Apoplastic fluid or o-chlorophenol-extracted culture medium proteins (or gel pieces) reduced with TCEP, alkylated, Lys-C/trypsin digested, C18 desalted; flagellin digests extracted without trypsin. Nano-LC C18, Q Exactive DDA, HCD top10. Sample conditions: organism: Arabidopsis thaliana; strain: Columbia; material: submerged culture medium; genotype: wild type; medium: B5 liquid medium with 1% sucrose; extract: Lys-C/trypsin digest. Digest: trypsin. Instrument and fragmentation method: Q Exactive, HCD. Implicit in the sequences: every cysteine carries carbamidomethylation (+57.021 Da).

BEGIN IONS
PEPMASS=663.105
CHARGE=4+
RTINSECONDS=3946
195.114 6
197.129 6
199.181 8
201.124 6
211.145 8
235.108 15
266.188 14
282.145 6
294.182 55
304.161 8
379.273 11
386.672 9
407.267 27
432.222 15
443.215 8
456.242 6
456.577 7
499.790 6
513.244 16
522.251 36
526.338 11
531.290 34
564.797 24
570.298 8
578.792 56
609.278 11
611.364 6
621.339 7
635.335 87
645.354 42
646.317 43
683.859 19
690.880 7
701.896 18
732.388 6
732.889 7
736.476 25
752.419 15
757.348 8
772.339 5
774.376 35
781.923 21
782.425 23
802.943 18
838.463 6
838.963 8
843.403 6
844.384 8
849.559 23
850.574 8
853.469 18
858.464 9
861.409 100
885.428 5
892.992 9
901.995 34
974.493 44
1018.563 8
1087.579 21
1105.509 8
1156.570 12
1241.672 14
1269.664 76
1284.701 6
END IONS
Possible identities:
1. ERDAHYLTGLLPPVILSQDVQER (prob. 99%)
Modifications: none
Monoisotopic mass: 2648.3922 Da
Bond coverage: 16 of 22
From protein: NADP-dependent malic enzyme 2 (NADP-ME2, Q9LYG3)
What each peak is:
304.161 y2
432.222 y3
531.290 y4
646.317 y5
774.376 y6
861.409 y7
974.493 y8
1087.579 y9
690.880 y12 2+
609.278 b5
772.339 b6
386.672 b6 2+
885.428 b7
443.215 b7 2+
522.251 b9 2+
1156.570 b10
578.792 b10 2+
1269.664 b11
635.335 b11 2+
683.859 b12 2+
456.242 b12 3+
732.388 b13 2+
781.923 b14 2+
838.463 b15 2+
757.348 y6-NH3
843.403 y7-H2O
844.384 y7-NH3
513.244 b9-H2O 2+
1241.672 a11
195.114 int PP
197.129 int PV
201.124 int LS
211.145 int LP
294.182 int PPV
407.267 int LPPV
456.577 b12 3+ isotope
732.889 b13 2+ isotope
782.425 b14 2+ isotope
838.963 b15 2+ isotope